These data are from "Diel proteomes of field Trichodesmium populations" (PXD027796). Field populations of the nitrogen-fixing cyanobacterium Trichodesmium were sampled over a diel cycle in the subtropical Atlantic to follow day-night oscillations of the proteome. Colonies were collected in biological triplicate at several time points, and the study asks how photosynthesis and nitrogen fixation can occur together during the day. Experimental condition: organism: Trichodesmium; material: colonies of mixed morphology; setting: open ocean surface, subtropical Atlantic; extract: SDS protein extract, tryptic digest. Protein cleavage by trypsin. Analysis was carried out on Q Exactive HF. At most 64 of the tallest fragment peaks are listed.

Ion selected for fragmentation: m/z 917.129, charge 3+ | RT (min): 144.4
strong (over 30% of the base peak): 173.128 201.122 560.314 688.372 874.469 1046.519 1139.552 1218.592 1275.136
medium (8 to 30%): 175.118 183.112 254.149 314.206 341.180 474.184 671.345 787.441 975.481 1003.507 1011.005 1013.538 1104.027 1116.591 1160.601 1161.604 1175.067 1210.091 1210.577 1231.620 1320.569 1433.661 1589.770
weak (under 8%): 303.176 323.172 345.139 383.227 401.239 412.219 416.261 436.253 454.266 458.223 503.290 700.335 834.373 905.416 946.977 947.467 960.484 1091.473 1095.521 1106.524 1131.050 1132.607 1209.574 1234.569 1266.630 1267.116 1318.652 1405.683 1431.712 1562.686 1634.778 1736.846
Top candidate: TVVTAADAAGRFPSSSDLESVQGSIQR
Confidence: very strong, 99%
Other candidates: n/a
Chemical formula: C115H189N35O43
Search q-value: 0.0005
Measured neutral mass: 2748.365 Da
Residues the ladder does not order: T1-V2, V3-T4, P13-S14
Fragment annotation: {"a2": 173.128, "b2": 201.122, "y8": 874.469, "y6": 688.372, "y5": 560.314, "y20(2+)": 1046.519, "y22(2+)": 1139.552, "y25(2+)": 1275.136, "y9": 1003.507, "y21(2+)": 1104.027, "y10": 1116.591, "y18(2+)": 975.481, "y23(2+)": 1175.067, "y1": 175.118, "y19(2+)": 1011.005, "y7": 787.441, "b12 13C": 1161.604, "b11": 1013.538, "y15": 1589.770, "b12": 1160.601, "y6-NH3": 671.345, "internal-PSSSD": 474.184, "y11": 1231.620, "b2-H2O": 183.112, "y2": 303.176, "b4": 401.239, "y4": 503.290, "b5-H2O": 454.266, "y17(2+)": 946.977, "y25-NH3(2+)": 1266.630, "y22-NH3(2+)": 1131.050, "b22(2+)": 1095.521, "a12": 1132.607, "y3": 416.261, "b15": 1431.712, "y12": 1318.652, "b4-H2O": 383.227, "y16": 1736.846, "y13": 1405.683}